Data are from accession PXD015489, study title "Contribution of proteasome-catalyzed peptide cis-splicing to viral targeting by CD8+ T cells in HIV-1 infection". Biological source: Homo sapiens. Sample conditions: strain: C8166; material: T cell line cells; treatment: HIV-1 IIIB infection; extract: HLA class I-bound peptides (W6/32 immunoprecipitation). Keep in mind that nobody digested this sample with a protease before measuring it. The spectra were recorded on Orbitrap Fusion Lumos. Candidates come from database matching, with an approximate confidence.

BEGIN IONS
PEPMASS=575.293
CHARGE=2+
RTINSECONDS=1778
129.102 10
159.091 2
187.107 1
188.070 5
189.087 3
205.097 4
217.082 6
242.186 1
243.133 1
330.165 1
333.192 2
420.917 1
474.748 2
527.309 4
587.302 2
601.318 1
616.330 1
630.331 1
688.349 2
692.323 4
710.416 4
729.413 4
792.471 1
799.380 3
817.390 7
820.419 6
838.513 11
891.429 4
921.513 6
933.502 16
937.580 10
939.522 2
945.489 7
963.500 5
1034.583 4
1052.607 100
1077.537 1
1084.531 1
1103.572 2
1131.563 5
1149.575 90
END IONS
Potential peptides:
1. SELKETEKW: 0.99
Modified residues: none | Molecular formula: C51H80N12O18 | Bond coverage: 7 of 8 | From protein: Aspartyl aminopeptidase (DNPEP, Q9ULA0) | Position in protein: 58-66 | Measured neutral mass: 1148.571 Da | Order taken from the database: S1-E2
Fragment ions:
205.10  y(1)
333.19  y(2)
692.32  y(5)
820.42  y(6)
933.50  y(7)
217.08  b(2)
330.17  b(3)
587.30  b(5)
688.35  b(6)
817.39  b(7)
945.49  b(8)
799.38  b(7)-H2O
189.09  a(2)
1149.58  p
159.09  imm(W)